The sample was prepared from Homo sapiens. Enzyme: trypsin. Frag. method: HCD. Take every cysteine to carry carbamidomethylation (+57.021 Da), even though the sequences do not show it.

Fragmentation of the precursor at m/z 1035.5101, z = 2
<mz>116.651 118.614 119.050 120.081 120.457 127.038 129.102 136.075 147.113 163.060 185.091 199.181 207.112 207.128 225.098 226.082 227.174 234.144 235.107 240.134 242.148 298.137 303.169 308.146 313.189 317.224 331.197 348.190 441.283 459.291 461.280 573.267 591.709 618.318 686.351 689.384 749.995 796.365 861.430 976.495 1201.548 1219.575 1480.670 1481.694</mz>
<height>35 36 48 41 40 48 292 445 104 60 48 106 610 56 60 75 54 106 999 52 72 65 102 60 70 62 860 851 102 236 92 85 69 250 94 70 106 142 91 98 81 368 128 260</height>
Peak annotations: 147.113 y1 +K, 234.144 y2 +S, 331.197 y3 +P, 459.291 y4 +K, 689.384 y6 +TE, 976.495 y9 +EGT, 1219.575 y11 +NE, 1480.670 y13 +NF, 235.107 b2 +AY, 348.190 b3 +L, 461.280 b4 +L, 1481.694 b13, 129.102 y1-H2O, 313.189 y3-H2O, 441.283 y4-H2O, 796.365 y14-NH3++, 686.351 b6-NH3, 207.112 a2, 185.091 internal PS, 199.181 internal LL-CO, 227.174 internal LL, 242.148 internal LQ, 120.081 immonium F, 136.075 immonium Y
Top hit: AYLLQNFNEEGTTEKPSK as its M+1 isotope, probability 0.90
PTMs: none; Elemental formula: C91H141N23O32; Bonds covered: 12 of 17; Protein match: E3 ubiquitin-protein ligase UBR4 (UBR4, Q5T4S7); Taxon: Homo sapiens; Observed mass: 2069.006 Da (M+1 peak); Stretches of unproven order: A1-Y2, N6-F7, N8-E9, E10-T12